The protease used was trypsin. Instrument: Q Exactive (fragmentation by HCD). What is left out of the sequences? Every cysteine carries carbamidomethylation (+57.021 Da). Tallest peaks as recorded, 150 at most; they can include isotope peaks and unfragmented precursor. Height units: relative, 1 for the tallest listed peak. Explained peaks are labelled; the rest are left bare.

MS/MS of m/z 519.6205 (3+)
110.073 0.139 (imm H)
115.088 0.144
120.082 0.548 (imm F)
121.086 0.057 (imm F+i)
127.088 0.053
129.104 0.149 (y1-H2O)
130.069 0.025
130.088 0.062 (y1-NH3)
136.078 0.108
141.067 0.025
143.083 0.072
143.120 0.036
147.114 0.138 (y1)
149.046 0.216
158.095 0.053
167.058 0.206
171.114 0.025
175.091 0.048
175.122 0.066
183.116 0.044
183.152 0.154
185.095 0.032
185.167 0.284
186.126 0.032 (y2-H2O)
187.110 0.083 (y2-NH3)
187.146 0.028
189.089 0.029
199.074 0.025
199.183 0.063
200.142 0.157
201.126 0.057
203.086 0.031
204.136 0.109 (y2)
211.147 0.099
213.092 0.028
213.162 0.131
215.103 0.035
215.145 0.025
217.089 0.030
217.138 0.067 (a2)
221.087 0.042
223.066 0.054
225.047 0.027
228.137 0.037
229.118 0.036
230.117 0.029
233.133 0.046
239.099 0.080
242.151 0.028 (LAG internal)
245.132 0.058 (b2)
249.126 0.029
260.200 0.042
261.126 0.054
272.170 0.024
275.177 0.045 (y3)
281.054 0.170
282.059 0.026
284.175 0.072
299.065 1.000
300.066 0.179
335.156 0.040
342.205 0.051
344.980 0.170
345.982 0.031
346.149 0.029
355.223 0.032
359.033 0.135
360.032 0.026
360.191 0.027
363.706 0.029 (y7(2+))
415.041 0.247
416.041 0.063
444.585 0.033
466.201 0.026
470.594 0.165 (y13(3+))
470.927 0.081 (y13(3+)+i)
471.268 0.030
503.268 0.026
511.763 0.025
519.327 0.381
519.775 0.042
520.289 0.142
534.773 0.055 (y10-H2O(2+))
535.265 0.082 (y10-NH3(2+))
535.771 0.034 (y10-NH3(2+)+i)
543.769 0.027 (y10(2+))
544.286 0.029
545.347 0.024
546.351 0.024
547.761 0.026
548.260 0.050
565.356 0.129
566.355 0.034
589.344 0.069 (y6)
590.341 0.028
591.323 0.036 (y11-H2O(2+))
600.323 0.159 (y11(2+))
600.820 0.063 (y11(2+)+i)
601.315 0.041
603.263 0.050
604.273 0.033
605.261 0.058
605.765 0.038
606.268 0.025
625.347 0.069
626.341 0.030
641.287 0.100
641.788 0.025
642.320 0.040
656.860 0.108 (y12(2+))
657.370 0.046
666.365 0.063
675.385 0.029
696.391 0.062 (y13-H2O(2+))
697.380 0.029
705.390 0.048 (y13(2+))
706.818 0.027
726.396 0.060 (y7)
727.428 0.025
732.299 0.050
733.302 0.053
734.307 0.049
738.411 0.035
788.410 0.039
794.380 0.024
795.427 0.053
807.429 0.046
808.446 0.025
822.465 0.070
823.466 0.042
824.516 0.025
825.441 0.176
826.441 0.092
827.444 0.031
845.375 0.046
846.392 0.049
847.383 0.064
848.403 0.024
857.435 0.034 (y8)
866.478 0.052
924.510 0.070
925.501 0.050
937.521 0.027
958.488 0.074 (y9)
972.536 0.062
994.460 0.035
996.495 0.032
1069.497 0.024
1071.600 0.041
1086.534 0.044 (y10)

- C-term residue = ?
  It is lysine (K).

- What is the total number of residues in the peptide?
  A total of 14 residues.

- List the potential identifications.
  FPLIQTMHSNLAGK (confident, 99%)